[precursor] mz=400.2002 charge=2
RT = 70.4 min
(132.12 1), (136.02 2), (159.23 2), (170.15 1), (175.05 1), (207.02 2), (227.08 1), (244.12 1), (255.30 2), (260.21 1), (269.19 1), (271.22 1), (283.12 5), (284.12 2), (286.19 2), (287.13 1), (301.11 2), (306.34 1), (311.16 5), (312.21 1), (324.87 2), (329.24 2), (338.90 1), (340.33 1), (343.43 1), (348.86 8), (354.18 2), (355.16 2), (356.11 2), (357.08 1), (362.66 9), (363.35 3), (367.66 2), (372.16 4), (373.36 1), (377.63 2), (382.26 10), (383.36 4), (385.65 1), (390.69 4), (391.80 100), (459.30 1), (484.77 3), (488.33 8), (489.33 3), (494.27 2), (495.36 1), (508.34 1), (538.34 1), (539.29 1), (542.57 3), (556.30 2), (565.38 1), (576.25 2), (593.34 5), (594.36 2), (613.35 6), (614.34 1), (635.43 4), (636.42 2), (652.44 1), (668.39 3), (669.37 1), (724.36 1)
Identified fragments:
  207.02 y_2+ +MG
  613.35 y_6+
  494.27 b_4+
  593.34 b_5+ +V
  362.66 b_6++ +M
  594.36 b_5+ M+1
  614.34 y_6+ M+1
ID: WGLHVMG (almost certain, 98%)
Mods: none | Formula: C37H54N10O8S | Monoisotopic mass: 798.3847 Da | Precursor error: +1.5 ppm | Bond coverage: 4 of 6 | Protein: 4-hydroxy-tetrahydrodipicolinate synthase (dapA, Q1CZV8) | Residues: 256-262 | Species: Myxococcus xanthus | Order not fixed by the main ion series: G2-H4

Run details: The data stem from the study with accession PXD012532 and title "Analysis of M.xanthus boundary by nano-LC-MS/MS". Sampled organism(s): Myxococcus xanthus DK 1622. The sample: strain: DK1622; material: colony cells from interaction zone; medium: CTT agar (1.5%); pairing: wild type with wild type (non-boundary); genotype: wild type. Protein cleavage by trypsin. Fragmentation: CID; instrument: LTQ Orbitrap Velos. Fragment masses are of low resolution, good to about 0.5 m/z.